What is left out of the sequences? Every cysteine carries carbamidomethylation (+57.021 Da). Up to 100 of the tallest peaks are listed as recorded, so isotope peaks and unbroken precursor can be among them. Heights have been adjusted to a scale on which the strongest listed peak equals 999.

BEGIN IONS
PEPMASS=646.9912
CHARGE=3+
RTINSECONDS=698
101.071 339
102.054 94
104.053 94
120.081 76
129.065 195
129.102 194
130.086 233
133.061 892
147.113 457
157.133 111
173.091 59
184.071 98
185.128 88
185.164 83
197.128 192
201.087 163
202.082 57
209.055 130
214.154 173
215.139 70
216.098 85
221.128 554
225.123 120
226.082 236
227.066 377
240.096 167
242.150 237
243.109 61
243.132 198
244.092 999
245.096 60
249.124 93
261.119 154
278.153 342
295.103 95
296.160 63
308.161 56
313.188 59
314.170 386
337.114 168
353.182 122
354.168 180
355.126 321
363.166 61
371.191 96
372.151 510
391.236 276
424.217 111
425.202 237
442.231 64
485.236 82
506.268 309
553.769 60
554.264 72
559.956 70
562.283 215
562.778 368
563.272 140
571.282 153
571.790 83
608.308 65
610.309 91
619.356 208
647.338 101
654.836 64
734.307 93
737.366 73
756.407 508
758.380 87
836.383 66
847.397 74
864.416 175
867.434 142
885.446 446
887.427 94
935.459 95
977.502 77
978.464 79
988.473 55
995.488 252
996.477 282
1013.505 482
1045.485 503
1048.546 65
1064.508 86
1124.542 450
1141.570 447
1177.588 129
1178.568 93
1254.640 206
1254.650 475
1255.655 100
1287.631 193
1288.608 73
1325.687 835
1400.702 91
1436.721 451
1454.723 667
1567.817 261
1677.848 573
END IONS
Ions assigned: y1 +K = 147.113; y2 +M = 278.153; y3 +L = 391.236; y4 +D = 506.268; y6 +HL = 756.407; y7 +E = 885.446; y8 +Q = 1013.505; y9 +Q = 1141.570; y9++ = 571.282; y10 +L = 1254.650; y11 +A = 1325.687; y12 +E = 1454.723; y13 +L = 1567.817; b2 +DQ = 244.092; b3 +Q = 372.151; b4 +L = 485.236; y1-H2O = 129.102; y1-NH3 = 130.086; y7-H2O = 867.434; y8-H2O = 995.488; y8-NH3 = 996.477; y9-NH3 = 1124.542; y9-H2O++ = 562.283; y9-NH3++ = 562.778; y11-NH3++ = 654.836; y12-H2O = 1436.721; y14-H2O = 1677.848; b2-H2O = 226.082; b2-NH3 = 227.066; b3-NH3 = 355.126; a2 = 216.098; internal AL-CO = 157.133; internal EA-CO = 173.091; internal AL = 185.128; internal EA = 201.087; internal QL-CO = 214.154; internal LE-CO = 215.139; internal LE-H2O = 225.123; internal QL = 242.150; internal LE = 243.132; internal LEA-H2O = 296.160; internal ALQ = 313.188; internal LEA = 314.170; internal QLE-H2O = 353.182; internal QLE = 371.191; internal QLEA = 442.231; immonium Q = 101.071; immonium E = 102.054; immonium M = 104.053; b2 iso1 = 245.096; y10 iso1 = 1255.655
What it could be:
1) DQQLEALQQEHLDLMK | 0.99
Modifications: none
Elemental formula: C82H135N23O29S
Monoisotopic mass: 1937.9517 Da
Bond coverage: 13 of 15
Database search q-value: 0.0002
Residues the ladder does not order: D1-Q2, H11-L12

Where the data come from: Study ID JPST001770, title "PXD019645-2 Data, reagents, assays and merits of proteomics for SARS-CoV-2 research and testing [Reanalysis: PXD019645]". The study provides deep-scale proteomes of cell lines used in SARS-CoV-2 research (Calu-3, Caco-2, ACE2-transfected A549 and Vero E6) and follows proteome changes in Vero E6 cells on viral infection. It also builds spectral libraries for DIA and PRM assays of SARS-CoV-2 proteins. The enzyme used for digestion was trypsin. Instrument = Orbitrap Fusion Lumos.